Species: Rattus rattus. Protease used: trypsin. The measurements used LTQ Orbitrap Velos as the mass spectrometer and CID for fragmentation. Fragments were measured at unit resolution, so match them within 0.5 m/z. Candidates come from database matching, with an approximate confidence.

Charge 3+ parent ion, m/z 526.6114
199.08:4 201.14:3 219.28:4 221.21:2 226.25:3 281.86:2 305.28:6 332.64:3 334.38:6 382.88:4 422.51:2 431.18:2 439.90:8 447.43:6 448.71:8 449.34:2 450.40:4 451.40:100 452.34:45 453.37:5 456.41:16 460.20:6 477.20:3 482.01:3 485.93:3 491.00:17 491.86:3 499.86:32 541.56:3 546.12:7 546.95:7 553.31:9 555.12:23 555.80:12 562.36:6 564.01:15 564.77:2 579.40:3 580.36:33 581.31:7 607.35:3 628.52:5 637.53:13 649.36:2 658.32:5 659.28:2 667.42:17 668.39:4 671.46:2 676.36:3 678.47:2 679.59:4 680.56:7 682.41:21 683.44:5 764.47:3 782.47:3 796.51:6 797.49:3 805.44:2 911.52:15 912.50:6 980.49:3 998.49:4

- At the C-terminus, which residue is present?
  Lysine (K).

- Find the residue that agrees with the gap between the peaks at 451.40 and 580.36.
  The gap comes to 128.96. The residue that fits is glutamate (E), residue mass 129.04.

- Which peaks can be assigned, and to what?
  {"y1": 451.40, "b5²⁺": 456.41, "b6-H2O²⁺": 491.00, "b6²⁺": 499.86, "b2": 553.31, "y2-H2O": 562.36, "y7²⁺": 564.01, "y2": 580.36, "y2 13C": 581.31, "y3": 667.42, "y3 13C": 668.39, "b3": 682.41, "b3 13C": 683.44, "y4": 782.47, "b4": 796.51, "b4 13C": 797.49, "b5": 911.52, "b5 13C": 912.50, "b6-H2O": 980.49, "b6": 998.49}

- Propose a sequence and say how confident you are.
  (+304.21)-FTENDSEK(+304.21)
Match confidence: confident, 99%
Runners-up: none found

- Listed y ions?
  y1, y2, y3, y4 and y7.

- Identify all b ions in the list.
  b2, b3, b4, b5 and b6.

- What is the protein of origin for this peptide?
  Beta-catenin-like protein 1 (Ctnnbl1, Q4V8K2, Rattus norvegicus), residues 430 to 437.

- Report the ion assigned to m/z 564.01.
  Assignment for m/z 564.01: y7²⁺, i.e. the last 7 residues (TENDSEK), charge 2+.